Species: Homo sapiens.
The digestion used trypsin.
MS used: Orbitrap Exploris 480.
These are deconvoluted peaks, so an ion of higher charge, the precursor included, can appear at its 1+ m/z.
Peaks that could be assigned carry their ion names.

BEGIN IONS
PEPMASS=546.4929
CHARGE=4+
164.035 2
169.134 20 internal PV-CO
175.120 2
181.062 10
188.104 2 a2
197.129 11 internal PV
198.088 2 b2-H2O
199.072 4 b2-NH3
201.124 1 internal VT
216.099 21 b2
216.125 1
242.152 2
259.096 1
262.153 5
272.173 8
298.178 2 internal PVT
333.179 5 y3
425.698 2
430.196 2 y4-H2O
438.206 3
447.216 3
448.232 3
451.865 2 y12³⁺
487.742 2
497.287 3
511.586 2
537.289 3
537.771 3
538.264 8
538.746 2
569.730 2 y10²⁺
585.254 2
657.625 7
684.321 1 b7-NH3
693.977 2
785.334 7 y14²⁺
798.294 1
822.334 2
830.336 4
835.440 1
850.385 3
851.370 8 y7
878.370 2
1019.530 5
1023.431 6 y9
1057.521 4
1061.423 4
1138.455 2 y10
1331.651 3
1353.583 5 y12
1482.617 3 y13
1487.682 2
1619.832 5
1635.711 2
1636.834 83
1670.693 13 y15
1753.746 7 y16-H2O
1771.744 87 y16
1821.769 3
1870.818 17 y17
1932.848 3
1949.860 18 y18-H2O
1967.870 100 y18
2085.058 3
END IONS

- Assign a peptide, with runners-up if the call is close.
  SQPVTTSESKDGDSC(+57.02)RN(+0.98)GEK
Confidence in the match: 0.90

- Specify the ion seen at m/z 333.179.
  m/z: 333.179 | Ion: y3 | Description: the last 3 residues (GEK), charge 1+

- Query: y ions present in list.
  y3, y7, y9, y10, y12, y13, y14, y15, y16, y17 and y18.

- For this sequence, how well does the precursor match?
  The m/z calculates to 546.4934, so the error is -0.9 ppm.

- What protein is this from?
  PHD finger protein 3 (PHF3, Q92576), residues 1659 to 1678.